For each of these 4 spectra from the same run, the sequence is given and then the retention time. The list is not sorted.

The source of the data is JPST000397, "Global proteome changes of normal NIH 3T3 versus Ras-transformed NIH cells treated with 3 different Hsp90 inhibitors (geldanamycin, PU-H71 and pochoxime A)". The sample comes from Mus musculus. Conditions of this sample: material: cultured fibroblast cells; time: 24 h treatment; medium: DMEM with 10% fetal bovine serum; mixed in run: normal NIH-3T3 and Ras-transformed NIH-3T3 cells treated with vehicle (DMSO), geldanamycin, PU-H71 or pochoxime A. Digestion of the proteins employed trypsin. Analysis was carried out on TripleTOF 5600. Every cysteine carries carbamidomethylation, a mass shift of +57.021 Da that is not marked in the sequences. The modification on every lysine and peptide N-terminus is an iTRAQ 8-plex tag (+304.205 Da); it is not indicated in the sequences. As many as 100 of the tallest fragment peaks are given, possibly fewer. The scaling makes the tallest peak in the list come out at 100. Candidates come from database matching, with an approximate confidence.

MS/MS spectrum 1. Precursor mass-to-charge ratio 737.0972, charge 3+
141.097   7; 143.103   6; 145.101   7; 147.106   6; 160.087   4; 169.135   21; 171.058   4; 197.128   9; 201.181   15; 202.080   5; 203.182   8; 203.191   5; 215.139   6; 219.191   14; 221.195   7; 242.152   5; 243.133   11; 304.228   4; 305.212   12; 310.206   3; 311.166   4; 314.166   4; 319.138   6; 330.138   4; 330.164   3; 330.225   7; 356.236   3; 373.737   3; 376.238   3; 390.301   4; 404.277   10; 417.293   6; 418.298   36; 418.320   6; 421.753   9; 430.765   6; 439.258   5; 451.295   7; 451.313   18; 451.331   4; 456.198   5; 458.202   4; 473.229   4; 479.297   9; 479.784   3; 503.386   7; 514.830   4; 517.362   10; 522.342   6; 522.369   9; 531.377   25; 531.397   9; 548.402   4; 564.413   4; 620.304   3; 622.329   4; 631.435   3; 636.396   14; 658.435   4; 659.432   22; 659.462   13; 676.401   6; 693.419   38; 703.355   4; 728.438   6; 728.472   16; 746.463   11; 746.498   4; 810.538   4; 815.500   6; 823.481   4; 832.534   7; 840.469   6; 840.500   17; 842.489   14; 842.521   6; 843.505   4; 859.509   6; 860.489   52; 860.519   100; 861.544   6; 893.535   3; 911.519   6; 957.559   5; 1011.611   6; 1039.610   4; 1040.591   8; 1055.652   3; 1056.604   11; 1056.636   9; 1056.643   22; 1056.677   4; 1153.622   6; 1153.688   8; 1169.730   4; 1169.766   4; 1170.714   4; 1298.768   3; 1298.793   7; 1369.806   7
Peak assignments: {"PV-CO internal": 169.14, "PV internal": 197.13, "SN internal": 202.08, "LE-CO internal": 215.14, "LQ internal": 242.15, "LE internal": 243.13, "intact tag": 305.21, "FGN internal": 319.14, "QSN internal": 330.14, "a1": 390.30, "b1": 418.30, "PVLE internal": 439.26, "y1": 451.31, "a2": 503.39, "b2": 531.38, "a3": 631.44, "y3": 636.40, "b3": 659.43, "y4-NH3": 676.40, "y4": 693.42, "b4-H2O": 728.47, "b4": 746.46, "y5": 840.50, "b5-H2O": 842.49, "b5": 860.52, "y6": 911.52, "b6": 957.56, "b7-NH3": 1039.61, "b7": 1056.64, "b8": 1169.73, "b9": 1298.77, "b10": 1369.81}
Top hit: LLQSNPVLEAFGNAK (99%)
RT (min): 47.9

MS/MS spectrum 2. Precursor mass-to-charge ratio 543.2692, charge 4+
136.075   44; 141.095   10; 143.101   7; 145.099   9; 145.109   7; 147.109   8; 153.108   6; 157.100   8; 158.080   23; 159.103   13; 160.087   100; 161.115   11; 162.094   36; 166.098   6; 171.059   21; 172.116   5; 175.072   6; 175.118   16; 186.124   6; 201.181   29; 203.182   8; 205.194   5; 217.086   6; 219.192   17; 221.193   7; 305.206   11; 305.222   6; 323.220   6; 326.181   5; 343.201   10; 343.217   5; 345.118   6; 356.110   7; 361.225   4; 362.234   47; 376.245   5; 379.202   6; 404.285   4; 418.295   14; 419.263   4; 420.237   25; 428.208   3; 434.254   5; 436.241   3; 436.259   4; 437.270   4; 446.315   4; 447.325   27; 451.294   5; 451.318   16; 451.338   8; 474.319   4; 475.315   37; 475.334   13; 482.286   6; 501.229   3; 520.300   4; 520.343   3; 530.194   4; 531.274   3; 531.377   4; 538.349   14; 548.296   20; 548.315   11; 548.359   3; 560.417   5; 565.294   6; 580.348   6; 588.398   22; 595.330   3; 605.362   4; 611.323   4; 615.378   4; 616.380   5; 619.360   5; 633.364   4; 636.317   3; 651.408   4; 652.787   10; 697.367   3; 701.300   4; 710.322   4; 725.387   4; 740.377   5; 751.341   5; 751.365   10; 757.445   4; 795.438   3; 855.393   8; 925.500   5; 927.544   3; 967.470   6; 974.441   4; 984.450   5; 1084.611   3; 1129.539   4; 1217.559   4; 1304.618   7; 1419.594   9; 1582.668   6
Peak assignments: {"immonium Y": 136.08, "y1": 175.12, "y3-NH3": 326.18, "b1": 362.23, "y6(2+)": 379.20, "y7-NH3(2+)": 428.21, "a2": 447.33, "b2": 475.32, "y4-NH3": 482.29, "y8(2+)": 501.23, "a3": 560.42, "b3": 588.40, "y5-NH3": 611.32, "y11(2+)": 652.79, "y12-H2O(2+)": 701.30, "y6-NH3": 740.38, "y7-NH3": 855.39, "y8-NH3": 984.45, "y10": 1217.56, "y12": 1419.59, "y13": 1582.67}
Top hit: GLLYDSSEEDEERPAR (99%)
RT (min): 22.7

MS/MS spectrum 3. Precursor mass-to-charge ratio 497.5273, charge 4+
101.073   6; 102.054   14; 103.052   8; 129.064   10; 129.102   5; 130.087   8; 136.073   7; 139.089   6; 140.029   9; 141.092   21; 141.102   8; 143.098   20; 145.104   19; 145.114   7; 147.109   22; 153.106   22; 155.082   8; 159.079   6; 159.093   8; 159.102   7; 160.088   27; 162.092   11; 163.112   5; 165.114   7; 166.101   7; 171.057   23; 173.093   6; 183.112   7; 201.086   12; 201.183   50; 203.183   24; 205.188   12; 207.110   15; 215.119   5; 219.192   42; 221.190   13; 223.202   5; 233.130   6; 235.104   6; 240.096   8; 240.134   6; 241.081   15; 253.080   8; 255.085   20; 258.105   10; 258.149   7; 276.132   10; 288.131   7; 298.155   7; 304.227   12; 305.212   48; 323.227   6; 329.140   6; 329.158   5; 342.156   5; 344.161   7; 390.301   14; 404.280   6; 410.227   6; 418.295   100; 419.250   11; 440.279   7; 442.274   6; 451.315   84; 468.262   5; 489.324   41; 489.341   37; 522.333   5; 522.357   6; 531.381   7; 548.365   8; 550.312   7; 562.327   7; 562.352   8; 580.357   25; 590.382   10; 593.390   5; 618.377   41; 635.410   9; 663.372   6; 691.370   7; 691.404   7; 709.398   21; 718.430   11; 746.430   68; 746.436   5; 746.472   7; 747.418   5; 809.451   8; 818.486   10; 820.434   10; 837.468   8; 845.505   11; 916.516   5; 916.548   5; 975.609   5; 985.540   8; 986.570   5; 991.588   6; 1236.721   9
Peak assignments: {"immonium E": 102.05, "intact tag": 305.21, "a1": 390.30, "y4-H2O(2+)": 410.23, "b1": 418.30, "y1": 451.32, "b2": 489.34, "y2-H2O": 562.35, "y2": 580.36, "a3": 590.38, "b3": 618.38, "y3-H2O": 691.40, "y3": 709.40, "b4": 746.44, "y4-NH3": 820.43, "y4": 837.47, "b5": 845.51, "b6": 916.55}
Top hit: IAEQVASFQEEK (99%)
RT (min): 35.3

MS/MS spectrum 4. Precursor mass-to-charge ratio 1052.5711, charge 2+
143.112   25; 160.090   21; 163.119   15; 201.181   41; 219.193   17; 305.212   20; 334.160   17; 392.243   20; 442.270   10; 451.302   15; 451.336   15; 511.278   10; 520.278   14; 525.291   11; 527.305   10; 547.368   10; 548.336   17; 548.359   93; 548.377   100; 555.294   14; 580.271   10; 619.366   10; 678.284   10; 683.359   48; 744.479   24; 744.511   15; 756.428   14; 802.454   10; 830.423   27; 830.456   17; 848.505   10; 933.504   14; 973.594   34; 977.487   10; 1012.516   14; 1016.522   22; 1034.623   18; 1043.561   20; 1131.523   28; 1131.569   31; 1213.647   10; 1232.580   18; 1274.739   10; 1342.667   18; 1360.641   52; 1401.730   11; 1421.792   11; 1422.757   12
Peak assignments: {"intact tag": 305.21, "b1": 392.24, "a2": 527.31, "y2": 548.38, "b3": 683.36, "y4": 744.48, "b4": 830.42, "y6": 973.59, "b5": 1016.52, "precursor-H2O(2+)": 1043.56, "b6": 1131.52, "b7": 1232.58, "b8": 1360.64, "y9": 1421.79}
Top hit: SYQFWDTQPVPK (99%)
RT (min): 35.3